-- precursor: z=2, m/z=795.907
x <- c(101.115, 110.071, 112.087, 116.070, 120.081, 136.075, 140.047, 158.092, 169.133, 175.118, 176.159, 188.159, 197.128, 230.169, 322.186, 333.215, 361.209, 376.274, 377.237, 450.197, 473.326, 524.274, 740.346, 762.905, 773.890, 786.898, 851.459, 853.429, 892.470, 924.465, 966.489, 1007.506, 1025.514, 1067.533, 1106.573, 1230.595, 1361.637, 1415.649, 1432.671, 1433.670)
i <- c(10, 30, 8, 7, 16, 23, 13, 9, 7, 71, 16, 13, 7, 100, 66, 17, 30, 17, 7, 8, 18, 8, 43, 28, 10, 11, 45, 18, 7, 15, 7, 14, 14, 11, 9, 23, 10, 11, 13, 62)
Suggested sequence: [+229.1629]-MYTDLATVYER
Assignment confidence: 99%
Modified residues: a TMT 6/10/11-plex tag on the N-terminus
Molecular formula: C68[13C]4H112N15[15N]O22S
Theoretical neutral mass: 1589.7962 Da
Bonds covered: 8 of 10
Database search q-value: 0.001
From protein: Vacuolar proton pump subunit B (NEMVEDRAFT_v1g99968, A7S0L1)
Protein positions: 308-318
Organism: Nematostella vectensis
Measured neutral mass: 1589.799 Da
Stretches of unproven order: V8-E10
Marked peaks: 175.12 (y1), 851.46 (y7), 966.49 (y8), 1067.53 (y9), 1230.60 (y10), 361.21 (b1), 524.27 (b2), 740.35 (b4), 853.43 (b5), 924.47 (b6), 1025.51 (b7), 158.09 (y1-NH3), 450.20 (y3-NH3), 1007.51 (b7-H2O), 1106.57 (b8-H2O), 333.22 (a1), 786.90 (parent-H2O^2+), 112.09 (imm. R-NH3), 136.08 (imm. Y), 230.17 (tag ion)

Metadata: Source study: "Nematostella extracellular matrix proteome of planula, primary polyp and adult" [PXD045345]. The sample was obtained from Nematostella vectensis. Recorded for this sample: material: decellularized mesoglea (extracellular matrix). The digesting enzyme was trypsin. The data come from Q Exactive.